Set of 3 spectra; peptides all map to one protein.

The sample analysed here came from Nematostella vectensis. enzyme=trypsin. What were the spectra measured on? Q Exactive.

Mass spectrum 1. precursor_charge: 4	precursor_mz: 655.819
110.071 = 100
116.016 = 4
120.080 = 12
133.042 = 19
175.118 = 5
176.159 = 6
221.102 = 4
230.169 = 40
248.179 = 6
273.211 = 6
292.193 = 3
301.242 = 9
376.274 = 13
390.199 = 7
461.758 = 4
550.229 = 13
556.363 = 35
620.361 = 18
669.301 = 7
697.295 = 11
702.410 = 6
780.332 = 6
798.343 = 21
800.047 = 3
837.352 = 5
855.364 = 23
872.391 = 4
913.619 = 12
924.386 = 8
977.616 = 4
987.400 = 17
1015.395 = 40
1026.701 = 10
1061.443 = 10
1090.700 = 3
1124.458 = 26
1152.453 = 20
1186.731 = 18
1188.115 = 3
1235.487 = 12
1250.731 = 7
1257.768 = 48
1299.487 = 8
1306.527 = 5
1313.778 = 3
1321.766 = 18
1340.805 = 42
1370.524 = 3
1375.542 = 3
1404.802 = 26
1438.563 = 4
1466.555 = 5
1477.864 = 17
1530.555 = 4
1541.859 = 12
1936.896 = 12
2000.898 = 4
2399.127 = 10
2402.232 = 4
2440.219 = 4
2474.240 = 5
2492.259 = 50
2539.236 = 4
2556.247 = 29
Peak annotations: 376.274 is y1 +K[TMT6plex] | 620.361 is y3 +PM[Oxidation] | 977.616 is y4 +K[TMT6plex] | 1090.700 is y5 +L | 1250.731 is y6 +C[Carbamidomethyl] | 1321.766 is y7 +A | 390.199 is b1 +[TMT6plex]-C[Carbamidomethyl] | 550.229 is b2 +C[Carbamidomethyl] | 697.295 is b3 +F | 798.343 is b4 +T | 855.364 is b5 +G | 1015.395 is b6 +C[Carbamidomethyl] | 1152.453 is b7 +H | 1299.487 is b8 +M[Oxidation] | 1370.524 is b9 +A | 1530.555 is b10 +C[Carbamidomethyl] | 2000.898 is b12 +LK[TMT6plex] | 556.363 is y3-64 | 913.619 is y4-64 | 1026.701 is y5-64 | 1186.731 is y6-64 | 1257.768 is y7-64 | 1404.802 is y8-64 | 1541.859 is y9-64 | 780.332 is b4-18 | 837.352 is b5-18 | 1235.487 is b8-64 | 1306.527 is b9-64 | 1466.555 is b10-64 | 1936.896 is b12-64 | 669.301 is a3 | 987.400 is a6 | 1124.458 is a7 | 702.410 is AC[Carbamidomethyl]LK[TMT6plex] internal | 110.071 is immonium H | 120.080 is immonium F | 133.042 is immonium C(cam) | 230.169 is tag ion
Call: [TMT6plex]-C[Carbamidomethyl]C[Carbamidomethyl]FTGC[Carbamidomethyl]HM[Oxidation]AC[Carbamidomethyl]LK[TMT6plex]PM[Oxidation]K[TMT6plex]
Chance of being right: 99%
Other candidates: none in contention

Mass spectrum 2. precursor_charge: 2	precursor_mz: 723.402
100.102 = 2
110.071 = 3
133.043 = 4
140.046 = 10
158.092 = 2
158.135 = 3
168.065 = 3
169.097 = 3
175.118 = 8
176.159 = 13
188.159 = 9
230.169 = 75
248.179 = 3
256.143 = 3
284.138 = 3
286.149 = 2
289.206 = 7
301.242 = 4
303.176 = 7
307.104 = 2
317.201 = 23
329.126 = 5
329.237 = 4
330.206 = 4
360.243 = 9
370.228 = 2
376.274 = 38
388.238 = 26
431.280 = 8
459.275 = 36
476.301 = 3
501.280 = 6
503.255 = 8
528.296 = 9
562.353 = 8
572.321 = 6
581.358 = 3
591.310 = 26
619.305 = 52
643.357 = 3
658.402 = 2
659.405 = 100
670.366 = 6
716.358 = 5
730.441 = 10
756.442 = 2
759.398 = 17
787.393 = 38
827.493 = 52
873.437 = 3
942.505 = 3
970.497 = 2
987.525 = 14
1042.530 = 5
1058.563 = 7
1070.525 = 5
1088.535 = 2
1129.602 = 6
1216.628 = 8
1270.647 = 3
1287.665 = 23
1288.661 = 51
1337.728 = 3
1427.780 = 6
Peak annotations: 376.274 is y1 +K[TMT6plex] | 562.353 is y2 +W | 659.405 is y3 +P | 730.441 is y4 +A | 827.493 is y5 +P | 987.525 is y6 +C[Carbamidomethyl] | 1058.563 is y7 +A | 1129.602 is y8 +A | 317.201 is b1 +[TMT6plex]-S | 388.238 is b2 +A | 459.275 is b3 +A | 619.305 is b4 +C[Carbamidomethyl] | 716.358 is b5 +P | 787.393 is b6 +A | 1070.525 is b8 +PW | 970.497 is y6-17 | 370.228 is b2-18 | 289.206 is a1 | 360.243 is a2 | 431.280 is a3 | 591.310 is a4 | 759.398 is a6 | 1042.530 is a8 | 169.097 is PA internal | 256.143 is PW-28 internal | 284.138 is PW internal | 329.126 is AC[Carbamidomethyl]P internal | 133.043 is immonium C(cam) | 230.169 is tag ion
Call: [TMT6plex]-SAAC[Carbamidomethyl]PAPWK[TMT6plex]
Chance of being right: 99%
Other candidates: none in contention

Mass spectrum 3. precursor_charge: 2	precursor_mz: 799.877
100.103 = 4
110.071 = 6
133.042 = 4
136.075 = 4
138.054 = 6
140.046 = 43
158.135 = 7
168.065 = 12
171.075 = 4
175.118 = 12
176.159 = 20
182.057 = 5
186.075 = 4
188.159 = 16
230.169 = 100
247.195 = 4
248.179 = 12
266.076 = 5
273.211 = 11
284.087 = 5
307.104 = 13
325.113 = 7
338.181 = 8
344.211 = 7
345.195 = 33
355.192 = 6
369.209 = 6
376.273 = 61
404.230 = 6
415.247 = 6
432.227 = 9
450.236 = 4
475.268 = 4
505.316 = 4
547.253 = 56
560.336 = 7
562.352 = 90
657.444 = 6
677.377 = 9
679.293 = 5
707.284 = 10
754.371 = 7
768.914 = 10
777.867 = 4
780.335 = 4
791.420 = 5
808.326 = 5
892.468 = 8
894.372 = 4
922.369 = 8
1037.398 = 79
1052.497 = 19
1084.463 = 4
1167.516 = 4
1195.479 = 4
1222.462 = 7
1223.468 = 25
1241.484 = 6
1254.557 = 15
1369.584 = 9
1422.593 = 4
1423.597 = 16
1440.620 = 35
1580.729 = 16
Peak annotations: 376.273 is y1 +K[TMT6plex] | 562.352 is y2 +W | 677.377 is y3 +D | 791.420 is y4 +N | 892.468 is y5 +T | 1052.497 is y6 +C[Carbamidomethyl] | 1167.516 is y7 +D | 1254.557 is y8 +S | 345.195 is b1 +[TMT6plex]-D | 432.227 is b2 +S | 547.253 is b3 +D | 707.284 is b4 +C[Carbamidomethyl] | 808.326 is b5 +T | 922.369 is b6 +N | 1037.398 is b7 +D | 1223.468 is b8 +W | 404.230 is a2 | 780.335 is a5 | 894.372 is a6 | 1195.479 is a8 | 133.042 is immonium C(cam) | 230.169 is tag ion
Call: [TMT6plex]-DSDC[Carbamidomethyl]TNDWK[TMT6plex]
Chance of being right: 99%
Other candidates: none in contention

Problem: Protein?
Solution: WAP domain-containing protein (NEMVEDRAFT_v1g113727, A7SCV5).

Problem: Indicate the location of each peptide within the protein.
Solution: CCFTGCHMACLKPMK (37-51), DSDCTNDWK (135-143), SAACPAPWK (276-284).

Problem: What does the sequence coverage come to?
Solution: 33 of 326 residues; coverage 10%.